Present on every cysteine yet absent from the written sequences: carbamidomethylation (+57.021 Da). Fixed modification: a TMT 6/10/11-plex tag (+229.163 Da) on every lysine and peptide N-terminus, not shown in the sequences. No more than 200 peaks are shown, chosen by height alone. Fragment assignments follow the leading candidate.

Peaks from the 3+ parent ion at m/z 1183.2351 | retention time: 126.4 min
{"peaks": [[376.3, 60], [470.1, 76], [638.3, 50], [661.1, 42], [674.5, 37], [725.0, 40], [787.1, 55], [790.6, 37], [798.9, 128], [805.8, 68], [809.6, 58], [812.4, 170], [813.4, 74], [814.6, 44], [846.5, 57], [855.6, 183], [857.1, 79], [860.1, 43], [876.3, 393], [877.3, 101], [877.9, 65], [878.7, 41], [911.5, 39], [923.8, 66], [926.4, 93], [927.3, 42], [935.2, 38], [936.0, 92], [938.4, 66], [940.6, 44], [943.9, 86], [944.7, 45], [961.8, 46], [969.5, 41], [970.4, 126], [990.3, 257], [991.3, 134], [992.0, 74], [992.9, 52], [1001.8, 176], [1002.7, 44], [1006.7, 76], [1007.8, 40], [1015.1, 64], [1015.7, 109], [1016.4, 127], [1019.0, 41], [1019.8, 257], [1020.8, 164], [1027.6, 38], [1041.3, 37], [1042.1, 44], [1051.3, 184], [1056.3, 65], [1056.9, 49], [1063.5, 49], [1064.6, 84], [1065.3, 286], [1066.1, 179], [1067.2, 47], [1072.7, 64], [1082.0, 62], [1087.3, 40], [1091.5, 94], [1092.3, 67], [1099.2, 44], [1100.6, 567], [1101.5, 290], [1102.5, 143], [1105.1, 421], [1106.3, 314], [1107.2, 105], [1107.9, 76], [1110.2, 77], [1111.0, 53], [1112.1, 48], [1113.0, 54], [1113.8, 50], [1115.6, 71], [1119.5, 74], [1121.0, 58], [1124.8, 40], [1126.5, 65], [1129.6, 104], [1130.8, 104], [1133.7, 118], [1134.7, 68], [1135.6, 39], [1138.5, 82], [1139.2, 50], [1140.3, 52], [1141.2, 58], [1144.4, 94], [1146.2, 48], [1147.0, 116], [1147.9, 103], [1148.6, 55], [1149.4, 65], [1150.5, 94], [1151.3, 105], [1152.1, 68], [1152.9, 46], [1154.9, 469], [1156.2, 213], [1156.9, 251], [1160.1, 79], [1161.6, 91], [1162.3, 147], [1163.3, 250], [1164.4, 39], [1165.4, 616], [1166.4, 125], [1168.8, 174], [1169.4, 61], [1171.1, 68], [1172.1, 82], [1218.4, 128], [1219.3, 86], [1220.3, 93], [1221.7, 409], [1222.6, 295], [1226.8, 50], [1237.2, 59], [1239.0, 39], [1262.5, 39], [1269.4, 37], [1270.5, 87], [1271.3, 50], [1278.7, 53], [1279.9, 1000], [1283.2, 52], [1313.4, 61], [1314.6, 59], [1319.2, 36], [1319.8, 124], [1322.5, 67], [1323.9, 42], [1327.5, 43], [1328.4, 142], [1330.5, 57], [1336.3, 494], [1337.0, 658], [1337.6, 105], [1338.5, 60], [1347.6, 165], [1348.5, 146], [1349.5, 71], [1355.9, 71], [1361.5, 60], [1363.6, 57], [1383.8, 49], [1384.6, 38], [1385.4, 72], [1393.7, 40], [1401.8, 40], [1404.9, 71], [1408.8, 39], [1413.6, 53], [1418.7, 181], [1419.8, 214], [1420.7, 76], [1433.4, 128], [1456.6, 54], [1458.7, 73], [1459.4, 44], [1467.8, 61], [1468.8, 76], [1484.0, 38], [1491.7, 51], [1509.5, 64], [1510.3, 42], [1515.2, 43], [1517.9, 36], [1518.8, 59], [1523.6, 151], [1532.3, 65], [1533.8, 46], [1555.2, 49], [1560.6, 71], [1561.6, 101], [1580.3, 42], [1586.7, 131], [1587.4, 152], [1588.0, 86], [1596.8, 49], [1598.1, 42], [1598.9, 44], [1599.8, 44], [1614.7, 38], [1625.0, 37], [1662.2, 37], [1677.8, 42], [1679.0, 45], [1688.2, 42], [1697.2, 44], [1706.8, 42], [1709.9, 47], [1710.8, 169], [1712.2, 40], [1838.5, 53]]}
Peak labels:
  876.3 y5
  990.3 y6
  1218.4 y8
  1347.6 y9
  1418.7 y10
  1105.1 y16++
  638.3 b4
  938.4 b7
  1051.3 b8
  798.9 b13++
  855.6 b14++
  1015.7 b16++
  1065.3 b17++
  1100.6 b18++
  1165.4 b19++
  1221.7 b20++
  1336.3 b22++
  1163.3 b9-NH3
  926.4 b15-H2O++
  1091.5 b18-H2O++
  877.3 y5 isotope
  991.3 y6 isotope
  1164.4 b9-NH3 isotope
  1219.3 y8 isotope
  1348.5 y9 isotope
Interpretation: ASHLGNELEGTEELCCVAELDNPM(ox)QQK with an M+1 precursor
P(correct): 30%
Next best: ASHLGN(deam)ELEGTEELCCVAELDNPM(ox)QQK [30%]; ASHLGNELEGTEELCCVAELDN(deam)PM(ox)QQK [10%]

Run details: The sample was taken from Homo sapiens. The peptides come from proteins digested with trypsin. Run on Orbitrap Fusion, fragmented with CID. Fragment m/z values are accurate only to about 0.5.